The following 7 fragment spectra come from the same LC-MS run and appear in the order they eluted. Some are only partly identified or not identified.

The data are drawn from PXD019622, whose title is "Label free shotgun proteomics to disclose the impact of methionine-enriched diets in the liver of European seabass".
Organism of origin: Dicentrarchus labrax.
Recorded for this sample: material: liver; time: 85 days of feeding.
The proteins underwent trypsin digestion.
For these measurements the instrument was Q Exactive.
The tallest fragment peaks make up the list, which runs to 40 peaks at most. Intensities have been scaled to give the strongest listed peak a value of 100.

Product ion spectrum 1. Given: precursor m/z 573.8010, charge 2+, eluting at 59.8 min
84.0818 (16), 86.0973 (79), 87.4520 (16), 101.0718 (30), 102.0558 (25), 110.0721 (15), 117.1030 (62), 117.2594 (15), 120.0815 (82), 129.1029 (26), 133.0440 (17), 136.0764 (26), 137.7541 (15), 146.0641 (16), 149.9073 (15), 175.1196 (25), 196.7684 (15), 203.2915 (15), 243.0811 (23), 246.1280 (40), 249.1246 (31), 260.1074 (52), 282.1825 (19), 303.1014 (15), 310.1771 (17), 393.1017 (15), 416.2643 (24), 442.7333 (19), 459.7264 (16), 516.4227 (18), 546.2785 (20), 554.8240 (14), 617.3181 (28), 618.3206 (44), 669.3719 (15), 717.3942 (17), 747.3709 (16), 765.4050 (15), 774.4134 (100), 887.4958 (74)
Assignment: SRREGELSGR 0.45
Peaks accounted for:
- y1, 175.12
- y6, 618.32
- y7, 747.37
- imm(L/I), 86.10
- imm(E), 102.06

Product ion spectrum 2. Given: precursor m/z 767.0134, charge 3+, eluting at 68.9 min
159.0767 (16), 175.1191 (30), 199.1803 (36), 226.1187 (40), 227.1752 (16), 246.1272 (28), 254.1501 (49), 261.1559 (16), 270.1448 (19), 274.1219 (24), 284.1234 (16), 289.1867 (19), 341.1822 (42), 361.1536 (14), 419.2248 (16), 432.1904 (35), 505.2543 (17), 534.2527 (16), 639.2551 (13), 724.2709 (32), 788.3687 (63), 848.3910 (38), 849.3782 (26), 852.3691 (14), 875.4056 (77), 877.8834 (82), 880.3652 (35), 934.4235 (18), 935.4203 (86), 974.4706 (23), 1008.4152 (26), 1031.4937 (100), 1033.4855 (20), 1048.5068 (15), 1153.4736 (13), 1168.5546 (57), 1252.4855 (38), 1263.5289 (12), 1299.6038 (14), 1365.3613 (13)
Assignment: unknown

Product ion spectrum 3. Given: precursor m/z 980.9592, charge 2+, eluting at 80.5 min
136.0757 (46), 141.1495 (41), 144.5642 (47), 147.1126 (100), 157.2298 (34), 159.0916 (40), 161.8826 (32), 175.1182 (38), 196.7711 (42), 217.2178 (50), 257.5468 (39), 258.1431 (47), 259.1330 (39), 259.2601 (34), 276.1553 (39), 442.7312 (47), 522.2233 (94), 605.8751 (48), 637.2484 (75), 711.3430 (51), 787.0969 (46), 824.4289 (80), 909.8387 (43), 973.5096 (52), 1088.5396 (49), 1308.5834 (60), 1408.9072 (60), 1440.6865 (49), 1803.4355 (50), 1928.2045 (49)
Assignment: no reliable match

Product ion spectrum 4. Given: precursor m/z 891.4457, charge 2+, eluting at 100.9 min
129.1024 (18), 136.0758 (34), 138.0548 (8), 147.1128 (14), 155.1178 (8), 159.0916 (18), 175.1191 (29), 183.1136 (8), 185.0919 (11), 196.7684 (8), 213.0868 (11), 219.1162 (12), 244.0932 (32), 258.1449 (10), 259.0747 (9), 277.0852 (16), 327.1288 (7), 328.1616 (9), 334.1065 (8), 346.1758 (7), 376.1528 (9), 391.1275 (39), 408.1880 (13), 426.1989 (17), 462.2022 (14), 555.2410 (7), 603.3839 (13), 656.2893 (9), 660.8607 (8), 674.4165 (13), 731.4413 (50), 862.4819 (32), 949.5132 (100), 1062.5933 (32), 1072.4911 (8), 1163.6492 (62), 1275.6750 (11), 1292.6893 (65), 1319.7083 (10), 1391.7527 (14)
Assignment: not identified

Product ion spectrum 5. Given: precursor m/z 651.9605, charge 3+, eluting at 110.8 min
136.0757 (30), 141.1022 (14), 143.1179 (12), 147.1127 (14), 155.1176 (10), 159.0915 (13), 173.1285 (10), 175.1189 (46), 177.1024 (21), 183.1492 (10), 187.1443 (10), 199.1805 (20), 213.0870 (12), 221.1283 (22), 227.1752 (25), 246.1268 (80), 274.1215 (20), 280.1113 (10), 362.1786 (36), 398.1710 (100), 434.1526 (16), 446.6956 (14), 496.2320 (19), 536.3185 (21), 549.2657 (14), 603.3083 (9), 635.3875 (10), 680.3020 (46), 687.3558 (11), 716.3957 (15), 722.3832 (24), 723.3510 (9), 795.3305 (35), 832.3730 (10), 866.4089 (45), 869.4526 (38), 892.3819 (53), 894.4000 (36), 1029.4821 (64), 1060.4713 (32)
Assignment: unassigned

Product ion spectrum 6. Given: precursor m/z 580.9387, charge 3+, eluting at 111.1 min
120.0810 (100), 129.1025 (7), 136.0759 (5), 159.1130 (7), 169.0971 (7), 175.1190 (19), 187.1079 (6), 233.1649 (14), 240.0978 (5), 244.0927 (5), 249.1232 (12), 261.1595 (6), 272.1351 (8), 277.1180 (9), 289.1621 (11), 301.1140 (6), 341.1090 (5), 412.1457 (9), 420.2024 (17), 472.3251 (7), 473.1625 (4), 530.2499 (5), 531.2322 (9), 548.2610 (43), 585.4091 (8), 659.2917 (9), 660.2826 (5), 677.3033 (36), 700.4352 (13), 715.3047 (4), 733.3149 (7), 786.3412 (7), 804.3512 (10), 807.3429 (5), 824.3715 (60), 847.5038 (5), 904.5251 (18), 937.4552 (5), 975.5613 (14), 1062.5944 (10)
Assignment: unassigned
Seems to contain ions of: VSAGFDIALLR (2+, m/z 581.34): y1 175.12, b2 187.11, y4 472.33, y5 585.41, y6 700.44, y7 847.50, y8 904.53, y9 975.56, y10 1062.59

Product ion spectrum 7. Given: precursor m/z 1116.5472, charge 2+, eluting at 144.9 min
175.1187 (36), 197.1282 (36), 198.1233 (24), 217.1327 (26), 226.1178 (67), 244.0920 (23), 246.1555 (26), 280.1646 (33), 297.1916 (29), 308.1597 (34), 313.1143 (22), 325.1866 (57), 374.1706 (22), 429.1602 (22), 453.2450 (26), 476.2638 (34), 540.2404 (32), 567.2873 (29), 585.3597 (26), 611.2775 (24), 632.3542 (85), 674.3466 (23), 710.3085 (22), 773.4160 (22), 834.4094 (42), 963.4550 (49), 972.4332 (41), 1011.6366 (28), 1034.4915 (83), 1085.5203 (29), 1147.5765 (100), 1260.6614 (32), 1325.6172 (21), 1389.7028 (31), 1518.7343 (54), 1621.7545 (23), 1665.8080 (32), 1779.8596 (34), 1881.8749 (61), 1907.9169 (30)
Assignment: no confident match